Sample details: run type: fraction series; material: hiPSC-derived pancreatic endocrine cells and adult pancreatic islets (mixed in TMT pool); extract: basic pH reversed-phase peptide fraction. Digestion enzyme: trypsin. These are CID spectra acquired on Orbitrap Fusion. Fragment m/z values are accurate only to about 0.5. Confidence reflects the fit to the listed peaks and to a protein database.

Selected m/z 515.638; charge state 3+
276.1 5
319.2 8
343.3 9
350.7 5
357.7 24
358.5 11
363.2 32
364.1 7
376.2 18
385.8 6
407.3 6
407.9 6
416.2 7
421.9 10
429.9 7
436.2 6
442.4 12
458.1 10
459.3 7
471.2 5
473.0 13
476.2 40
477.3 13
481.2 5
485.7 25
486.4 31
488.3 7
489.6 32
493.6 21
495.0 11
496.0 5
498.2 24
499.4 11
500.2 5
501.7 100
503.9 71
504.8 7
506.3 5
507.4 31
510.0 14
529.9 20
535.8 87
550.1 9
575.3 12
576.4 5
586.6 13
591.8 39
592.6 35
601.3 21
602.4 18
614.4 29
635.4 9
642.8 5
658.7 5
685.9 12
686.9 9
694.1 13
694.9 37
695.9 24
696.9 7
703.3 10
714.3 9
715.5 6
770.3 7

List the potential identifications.
(+229.16)-QTAALQQVLSTR
Assignment confidence: secure

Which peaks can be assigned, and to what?
276.1 (y2); 363.2 (y3); 364.1 (y3 M+1); 416.2 (y7(2+)); 421.9 (b6(2+)); 473.0 (y8(2+)); 476.2 (y4); 477.3 (y4 M+1); 485.7 (b7(2+)); 535.8 (b8(2+)); 575.3 (y5); 576.4 (y5 M+1); 591.8 (b9(2+)); 601.3 (b4); 635.4 (b10(2+)); 685.9 (b11(2+)); 703.3 (y6); 714.3 (b5)